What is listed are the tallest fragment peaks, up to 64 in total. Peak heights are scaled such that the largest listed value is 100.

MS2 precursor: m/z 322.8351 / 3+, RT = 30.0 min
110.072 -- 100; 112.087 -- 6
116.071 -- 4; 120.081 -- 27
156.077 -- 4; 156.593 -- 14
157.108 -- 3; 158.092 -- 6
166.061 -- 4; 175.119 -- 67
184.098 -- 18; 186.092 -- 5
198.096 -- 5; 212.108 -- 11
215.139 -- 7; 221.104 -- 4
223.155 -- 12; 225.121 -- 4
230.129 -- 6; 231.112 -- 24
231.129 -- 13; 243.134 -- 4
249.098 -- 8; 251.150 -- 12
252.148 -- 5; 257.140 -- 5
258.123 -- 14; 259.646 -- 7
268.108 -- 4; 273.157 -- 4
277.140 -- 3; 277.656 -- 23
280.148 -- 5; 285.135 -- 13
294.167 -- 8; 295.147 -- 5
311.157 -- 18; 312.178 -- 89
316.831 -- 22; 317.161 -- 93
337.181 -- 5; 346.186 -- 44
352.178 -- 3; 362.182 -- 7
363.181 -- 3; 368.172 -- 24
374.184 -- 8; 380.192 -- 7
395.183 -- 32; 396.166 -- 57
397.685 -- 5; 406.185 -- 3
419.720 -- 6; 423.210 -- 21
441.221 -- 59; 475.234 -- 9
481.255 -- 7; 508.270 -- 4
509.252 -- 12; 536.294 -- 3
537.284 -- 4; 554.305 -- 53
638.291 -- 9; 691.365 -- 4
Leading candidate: QFHLEHR [99%]
Mods: none; Theoretical neutral mass: 965.4831 Da; Mass error: +0.3 ppm; Backbone bonds with an ion: 6 of 6; Organism: Homo sapiens; Observed mass: 965.483 Da; Stretches of unproven order: none
Peak labels:
110.072 -- 100 = imm(H); 112.087 -- 6 = imm(R-17)
116.071 -- 4 = unknown; 120.081 -- 27 = imm(F)
156.077 -- 4 = unknown; 156.593 -- 14 = y2^2
157.108 -- 3 = y1-18; 158.092 -- 6 = y1-17
166.061 -- 4 = unknown; 175.119 -- 67 = y1
184.098 -- 18 = unknown; 186.092 -- 5 = unknown
198.096 -- 5 = b3-18^2; 212.108 -- 11 = y3-18^2
215.139 -- 7 = int(LE-28); 221.104 -- 4 = unknown
223.155 -- 12 = int(HL-28); 225.121 -- 4 = int(LE-18)
230.129 -- 6 = unknown; 231.112 -- 24 = unknown
231.129 -- 13 = unknown; 243.134 -- 4 = int(LE)
249.098 -- 8 = unknown; 251.150 -- 12 = int(HL)
252.148 -- 5 = unknown; 257.140 -- 5 = int(FH-28)
258.123 -- 14 = b2-18; 259.646 -- 7 = unknown
268.108 -- 4 = unknown; 273.157 -- 4 = unknown
277.140 -- 3 = unknown; 277.656 -- 23 = y4^2
280.148 -- 5 = y6^3; 285.135 -- 13 = int(FH)
294.167 -- 8 = y2-18; 295.147 -- 5 = unknown
311.157 -- 18 = unknown; 312.178 -- 89 = y2
316.831 -- 22 = parent-18^3; 317.161 -- 93 = parent-17^3
337.181 -- 5 = y5-18^2; 346.186 -- 44 = y5^2
352.178 -- 3 = unknown; 362.182 -- 7 = int(HLE-18)
363.181 -- 3 = unknown; 368.172 -- 24 = unknown
374.184 -- 8 = unknown; 380.192 -- 7 = int(HLE)
395.183 -- 32 = b3-18; 396.166 -- 57 = b3-17
397.685 -- 5 = unknown; 406.185 -- 3 = unknown
419.720 -- 6 = y6^2; 423.210 -- 21 = y3-18
441.221 -- 59 = y3; 475.234 -- 9 = unknown
481.255 -- 7 = unknown; 508.270 -- 4 = b4-18
509.252 -- 12 = b4-17; 536.294 -- 3 = y4-18
537.284 -- 4 = unknown; 554.305 -- 53 = y4
638.291 -- 9 = b5-17; 691.365 -- 4 = y5

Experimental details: The origin of the sample is Homo sapiens. The experiment used HCD for fragmentation.